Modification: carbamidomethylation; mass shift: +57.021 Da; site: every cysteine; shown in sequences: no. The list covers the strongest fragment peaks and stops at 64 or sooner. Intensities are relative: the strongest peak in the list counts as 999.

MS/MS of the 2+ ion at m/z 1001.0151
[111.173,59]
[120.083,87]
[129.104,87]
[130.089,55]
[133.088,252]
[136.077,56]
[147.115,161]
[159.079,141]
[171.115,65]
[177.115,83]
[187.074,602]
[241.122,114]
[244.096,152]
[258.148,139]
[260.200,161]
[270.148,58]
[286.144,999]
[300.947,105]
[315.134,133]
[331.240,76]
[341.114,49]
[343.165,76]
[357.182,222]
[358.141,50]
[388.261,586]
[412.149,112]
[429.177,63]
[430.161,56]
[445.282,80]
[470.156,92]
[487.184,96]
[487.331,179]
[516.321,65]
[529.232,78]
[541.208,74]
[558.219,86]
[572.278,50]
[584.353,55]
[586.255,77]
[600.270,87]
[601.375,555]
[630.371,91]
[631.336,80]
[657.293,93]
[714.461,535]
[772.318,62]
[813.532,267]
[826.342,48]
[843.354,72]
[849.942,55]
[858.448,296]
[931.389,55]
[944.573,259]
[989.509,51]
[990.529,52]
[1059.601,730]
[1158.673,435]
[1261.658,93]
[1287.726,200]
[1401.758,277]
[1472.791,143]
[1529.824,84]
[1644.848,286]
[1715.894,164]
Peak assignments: {"147.115": "y1", "260.200": "y2", "331.240": "y3", "388.261": "y4", "487.331": "y5", "601.375": "y6", "714.461": "y7", "813.532": "y8", "944.573": "y9", "1059.601": "y10", "1158.673": "y11", "1287.726": "y12", "1401.758": "y13", "1472.791": "y14", "1529.824": "y15", "1644.848": "y16", "1715.894": "y17", "858.448": "y17^2+", "187.074": "b2", "286.144": "b3", "357.182": "b4", "529.232": "b6", "600.270": "b7", "843.354": "b9", "129.104": "y1-18", "130.089": "y1-17", "584.353": "y6-17", "159.079": "a2", "258.148": "a3", "572.278": "a7", "171.115": "internal-AV", "244.096": "internal-NE", "315.134": "internal-ANE", "343.165": "internal-NEV", "358.141": "internal-N[Deamidated]GAN"}
Ranking:
- DAVAN[Deamidated]GANEVDMVINVGALK - very high
Mods: deamidation on N5; Chemical formula: C84H141N23O31S; Calculated mass: 1999.9885 Da; Share of listed intensity explained: 78%; Species: Brochothrix thermosphacta

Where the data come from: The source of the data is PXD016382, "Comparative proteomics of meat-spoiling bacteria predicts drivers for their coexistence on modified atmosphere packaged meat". Sample details: material: bacterial cells; medium: meat simulation medium; time: exponential growth phase. Peptides were generated by digestion with trypsin. The mass spectrometer used was Q Exactive HF-X, with HCD as the fragmentation method.